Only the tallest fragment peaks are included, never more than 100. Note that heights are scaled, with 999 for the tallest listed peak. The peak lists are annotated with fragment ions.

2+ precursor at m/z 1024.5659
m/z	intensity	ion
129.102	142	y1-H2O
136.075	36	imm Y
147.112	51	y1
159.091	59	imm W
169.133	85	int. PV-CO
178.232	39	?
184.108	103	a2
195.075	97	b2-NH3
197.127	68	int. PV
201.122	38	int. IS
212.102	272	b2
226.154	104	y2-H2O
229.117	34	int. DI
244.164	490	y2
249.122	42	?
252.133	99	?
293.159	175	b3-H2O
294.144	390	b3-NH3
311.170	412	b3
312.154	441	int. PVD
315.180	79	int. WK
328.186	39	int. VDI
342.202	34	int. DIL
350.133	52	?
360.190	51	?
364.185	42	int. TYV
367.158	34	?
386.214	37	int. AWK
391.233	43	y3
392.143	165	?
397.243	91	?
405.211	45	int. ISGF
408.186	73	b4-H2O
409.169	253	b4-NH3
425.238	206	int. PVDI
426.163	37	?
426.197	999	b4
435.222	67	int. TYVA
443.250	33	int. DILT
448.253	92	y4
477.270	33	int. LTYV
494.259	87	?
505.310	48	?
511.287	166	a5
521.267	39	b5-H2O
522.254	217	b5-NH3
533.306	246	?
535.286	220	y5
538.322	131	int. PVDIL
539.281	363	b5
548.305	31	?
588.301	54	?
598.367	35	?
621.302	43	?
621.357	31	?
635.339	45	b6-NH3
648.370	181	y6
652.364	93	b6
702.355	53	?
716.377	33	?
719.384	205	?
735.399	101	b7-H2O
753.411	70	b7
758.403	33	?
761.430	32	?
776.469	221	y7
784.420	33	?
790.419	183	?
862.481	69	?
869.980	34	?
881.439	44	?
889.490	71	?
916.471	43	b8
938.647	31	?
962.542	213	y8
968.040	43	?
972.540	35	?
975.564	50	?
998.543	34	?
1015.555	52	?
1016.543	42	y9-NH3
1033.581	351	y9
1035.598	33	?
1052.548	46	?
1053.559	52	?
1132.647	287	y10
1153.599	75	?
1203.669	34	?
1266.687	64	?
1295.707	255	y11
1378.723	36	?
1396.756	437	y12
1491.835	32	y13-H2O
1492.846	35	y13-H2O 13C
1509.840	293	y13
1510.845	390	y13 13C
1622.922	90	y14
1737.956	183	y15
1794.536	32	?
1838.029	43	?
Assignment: NPVDILTYVAWKISGFPK 0.70; else NPVDILTYVAWKLSGFPK 0.30
I/L variants: identical fragment masses.

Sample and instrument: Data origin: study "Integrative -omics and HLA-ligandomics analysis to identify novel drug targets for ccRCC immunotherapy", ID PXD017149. The sample under study is from Homo sapiens. The sample: material: tumor tissue; clinical group: clear cell renal cell carcinoma; extract: HLA class II peptides (Tü39 and L243 immunoprecipitation). The spectra come from peptides that were not subjected to protease digestion. Tandem mass spectra were obtained on LTQ Orbitrap by means of HCD fragmentation.